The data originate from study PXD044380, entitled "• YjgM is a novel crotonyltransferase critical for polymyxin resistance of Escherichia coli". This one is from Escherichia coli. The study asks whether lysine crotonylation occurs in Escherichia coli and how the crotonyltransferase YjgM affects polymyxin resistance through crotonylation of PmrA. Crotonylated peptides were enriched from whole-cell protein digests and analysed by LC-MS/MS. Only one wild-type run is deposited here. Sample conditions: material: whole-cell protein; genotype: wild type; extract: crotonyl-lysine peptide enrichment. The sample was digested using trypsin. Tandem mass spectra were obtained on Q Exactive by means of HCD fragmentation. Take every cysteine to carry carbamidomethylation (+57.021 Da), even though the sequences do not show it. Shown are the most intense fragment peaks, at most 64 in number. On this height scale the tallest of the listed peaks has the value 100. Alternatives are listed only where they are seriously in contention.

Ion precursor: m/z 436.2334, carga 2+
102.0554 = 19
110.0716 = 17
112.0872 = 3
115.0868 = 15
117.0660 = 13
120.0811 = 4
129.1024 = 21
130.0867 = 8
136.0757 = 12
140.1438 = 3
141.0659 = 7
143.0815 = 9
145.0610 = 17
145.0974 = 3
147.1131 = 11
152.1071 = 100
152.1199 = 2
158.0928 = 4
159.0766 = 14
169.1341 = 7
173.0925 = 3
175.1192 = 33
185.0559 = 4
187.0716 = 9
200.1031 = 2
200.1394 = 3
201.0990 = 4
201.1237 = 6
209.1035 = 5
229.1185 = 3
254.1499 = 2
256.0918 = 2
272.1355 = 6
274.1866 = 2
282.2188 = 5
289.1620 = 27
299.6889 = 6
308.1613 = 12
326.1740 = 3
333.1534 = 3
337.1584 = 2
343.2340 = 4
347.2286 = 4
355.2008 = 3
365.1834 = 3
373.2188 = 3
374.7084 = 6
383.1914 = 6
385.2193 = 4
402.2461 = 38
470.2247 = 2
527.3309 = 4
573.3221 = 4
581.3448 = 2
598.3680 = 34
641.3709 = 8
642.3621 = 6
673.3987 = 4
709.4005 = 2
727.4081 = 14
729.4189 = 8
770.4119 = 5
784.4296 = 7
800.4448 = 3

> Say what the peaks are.
175.1192 y1+
289.1620 y2+
402.2461 y3+
598.3680 y4+
299.6889 y4++
727.4081 y5+
784.4296 y6+
145.0610 b2+
470.2247 b4+
158.0928 y1-NH3+
272.1355 y2-NH3+
385.2193 y3-NH3+
581.3448 y4-NH3+
709.4005 y5-H2O+
355.2008 y5-H2O++
256.0918 b3-H2O+
117.0660 a2+
365.1834 internal GEK(cr)-H2O
383.1914 internal GEK(cr)
102.0554 imm E
112.0872 imm R-NH3

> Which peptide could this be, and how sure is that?
SGEK(cr)INR
ID confidence: probable, 90%
Next best: none

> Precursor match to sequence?
Calculated m/z: 436.2352; error: -4.2 ppm.